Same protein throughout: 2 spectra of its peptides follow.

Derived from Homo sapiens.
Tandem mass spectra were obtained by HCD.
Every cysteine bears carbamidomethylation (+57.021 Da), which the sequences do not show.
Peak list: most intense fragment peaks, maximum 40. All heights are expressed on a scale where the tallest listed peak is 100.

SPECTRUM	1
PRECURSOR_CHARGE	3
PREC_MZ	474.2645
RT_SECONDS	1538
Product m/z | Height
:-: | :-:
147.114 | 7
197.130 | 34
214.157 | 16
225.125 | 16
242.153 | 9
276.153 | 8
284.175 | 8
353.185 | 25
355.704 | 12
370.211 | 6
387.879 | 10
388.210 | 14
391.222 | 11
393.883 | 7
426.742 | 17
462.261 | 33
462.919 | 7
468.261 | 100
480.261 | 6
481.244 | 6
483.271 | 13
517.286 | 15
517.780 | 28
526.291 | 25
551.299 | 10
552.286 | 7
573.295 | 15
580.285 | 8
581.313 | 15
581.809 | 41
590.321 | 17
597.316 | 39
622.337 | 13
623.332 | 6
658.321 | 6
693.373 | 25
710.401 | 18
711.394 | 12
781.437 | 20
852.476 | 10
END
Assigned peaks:
y1 147.114
a2 214.157
b2-NH3 225.125
b2 242.153
y2 284.175
b3-NH3 353.185
y6²⁺ 355.704
b3 370.211
y7²⁺ 391.222
y11³⁺ 393.883
y8²⁺ 426.742
y9²⁺ 462.261
parent-H2O³⁺ 468.261
b4-H2O 480.261
b4-NH3 481.244
y4 483.271
y10-NH3²⁺ 517.780
y10²⁺ 526.291
b5-H2O 551.299
b5-NH3 552.286
y5-NH3 580.285
y11-NH3²⁺ 581.809
y11²⁺ 590.321
y5 597.316
b6-H2O 622.337
b7-H2O 693.373
y6 710.401
y7 781.437
y8 852.476
Best candidate: QLQQAAALNAQHK - 99%

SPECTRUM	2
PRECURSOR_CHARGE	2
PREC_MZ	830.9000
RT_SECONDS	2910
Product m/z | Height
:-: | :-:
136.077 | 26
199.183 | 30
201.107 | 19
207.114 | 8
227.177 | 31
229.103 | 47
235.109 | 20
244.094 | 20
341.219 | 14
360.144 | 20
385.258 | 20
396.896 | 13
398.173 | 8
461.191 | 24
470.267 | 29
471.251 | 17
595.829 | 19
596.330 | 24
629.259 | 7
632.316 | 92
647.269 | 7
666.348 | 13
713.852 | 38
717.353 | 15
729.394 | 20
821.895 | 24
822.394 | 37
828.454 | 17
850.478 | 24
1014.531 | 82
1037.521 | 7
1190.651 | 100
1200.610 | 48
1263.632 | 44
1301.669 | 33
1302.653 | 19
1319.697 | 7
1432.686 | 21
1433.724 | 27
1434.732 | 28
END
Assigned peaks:
a2 201.107
b2 229.103
b3 360.144
y3 385.258
b4 461.191
b5-H2O 629.259
b5 647.269
y6 729.394
parent-H2O²⁺ 821.895
parent-NH3²⁺ 822.394
y7 828.454
y9 1014.531
y10 1200.610
y11 1301.669
y12 1432.686
Best candidate: PMMTWGEVENTPLR - 99%

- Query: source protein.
  Splicing factor ESS-2 homolog (ESS2, Q96DF8).

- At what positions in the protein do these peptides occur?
  QLQQAAALNAQHK (264-276), PMMTWGEVENTPLR (314-327).

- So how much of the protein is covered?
  Residue count: 27 covered of 476 total (6%).